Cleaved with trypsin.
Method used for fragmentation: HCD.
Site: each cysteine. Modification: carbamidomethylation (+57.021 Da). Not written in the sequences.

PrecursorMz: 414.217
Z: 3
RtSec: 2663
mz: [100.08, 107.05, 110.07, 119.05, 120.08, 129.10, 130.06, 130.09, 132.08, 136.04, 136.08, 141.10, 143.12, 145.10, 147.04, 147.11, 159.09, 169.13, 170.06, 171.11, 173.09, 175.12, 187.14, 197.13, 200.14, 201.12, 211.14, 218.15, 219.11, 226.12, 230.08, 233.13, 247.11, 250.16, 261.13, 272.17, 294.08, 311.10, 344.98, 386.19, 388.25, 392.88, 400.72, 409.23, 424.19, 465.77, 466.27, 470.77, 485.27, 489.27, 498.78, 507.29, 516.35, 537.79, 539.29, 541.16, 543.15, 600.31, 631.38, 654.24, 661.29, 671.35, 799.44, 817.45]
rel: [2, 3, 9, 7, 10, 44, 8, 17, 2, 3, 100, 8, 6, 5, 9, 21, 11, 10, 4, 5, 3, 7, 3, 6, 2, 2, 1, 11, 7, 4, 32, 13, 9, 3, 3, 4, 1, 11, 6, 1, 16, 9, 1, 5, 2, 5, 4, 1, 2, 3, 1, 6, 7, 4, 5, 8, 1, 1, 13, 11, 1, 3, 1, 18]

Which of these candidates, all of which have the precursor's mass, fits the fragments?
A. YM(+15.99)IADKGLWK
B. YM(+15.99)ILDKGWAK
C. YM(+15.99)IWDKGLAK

C.

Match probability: 99%
Assignments:
- y1, 147.11
- y2, 218.15
- y4, 388.25
- y5, 516.35
- y6, 631.38
- y7, 817.45
- y7++, 409.23
- y8++, 465.77
- y9++, 539.29
- b2, 311.10
- b3, 424.19
- y1-H2O, 129.10
- y1-NH3, 130.09
- y2-H2O, 200.14
- y2-NH3, 201.12
- y5-NH3++, 250.16
- y7-H2O, 799.44
- y7-NH3++, 400.72
- y9-CH4SO++, 507.29
- b2-CH4SO, 247.11
- b5-CH4SO, 661.29
- prec-CH4SO+++, 392.88
- internal GL-CO, 143.12
- internal GL, 171.11
- internal M(+15.99)I-CO, 233.13
- internal M(+15.99)I, 261.13
- immonium Y, 136.08
- immonium W, 159.09